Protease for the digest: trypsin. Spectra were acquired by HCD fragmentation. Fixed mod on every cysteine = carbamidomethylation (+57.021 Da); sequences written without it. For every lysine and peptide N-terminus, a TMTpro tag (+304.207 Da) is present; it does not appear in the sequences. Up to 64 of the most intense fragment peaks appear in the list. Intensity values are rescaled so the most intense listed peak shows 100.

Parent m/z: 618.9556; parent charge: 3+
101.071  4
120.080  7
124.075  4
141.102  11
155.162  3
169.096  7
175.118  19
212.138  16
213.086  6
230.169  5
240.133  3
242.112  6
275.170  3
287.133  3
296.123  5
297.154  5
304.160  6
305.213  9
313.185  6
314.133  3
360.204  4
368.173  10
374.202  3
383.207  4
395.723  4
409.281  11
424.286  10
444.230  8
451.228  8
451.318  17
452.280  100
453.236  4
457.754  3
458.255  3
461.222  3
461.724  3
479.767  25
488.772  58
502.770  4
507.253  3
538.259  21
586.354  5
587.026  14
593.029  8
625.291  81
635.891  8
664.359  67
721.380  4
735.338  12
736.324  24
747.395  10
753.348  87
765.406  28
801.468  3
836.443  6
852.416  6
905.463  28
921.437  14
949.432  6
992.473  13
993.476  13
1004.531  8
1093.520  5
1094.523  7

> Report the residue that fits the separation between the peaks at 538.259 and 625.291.
Measured gap 87.032 versus residue mass 87.032: a match to serine (S).

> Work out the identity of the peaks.
y1 +R at 175.118, y2 +E at 304.160, y3 +F at 451.228, y4 +S at 538.259, y5 +S at 625.291, y6 +Q at 753.348, y7 +V at 852.416, b1 +F at 452.280, b3 +PD at 664.359, b4 +T at 765.406, b5 +A at 836.443, y2-NH3 at 287.133, y6-H2O at 735.338, y6-NH3 at 736.324, y6-H2O 2+ at 368.173, y8-H3PO4 at 921.437, y8-H3PO4 2+ at 461.222, y9-H3PO4 at 992.473, y10-H3PO4 at 1093.520, b4-H2O at 747.395, b6-H3PO4 at 905.463, b7-H3PO4 at 1004.531, a1 at 424.286, int. PD at 213.086, int. PDT-H2O at 296.123, int. PDT at 314.133, imm. Q at 101.071, imm. F at 120.080, intact tag at 305.213, y8-H3PO4 2+ 13C at 461.724, y9-H3PO4 13C at 993.476

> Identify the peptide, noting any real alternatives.
1) FPDTAS(ph)VQSSFER - 99%

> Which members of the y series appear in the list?
y1, y2, y3, y4, y5, y6 and y7.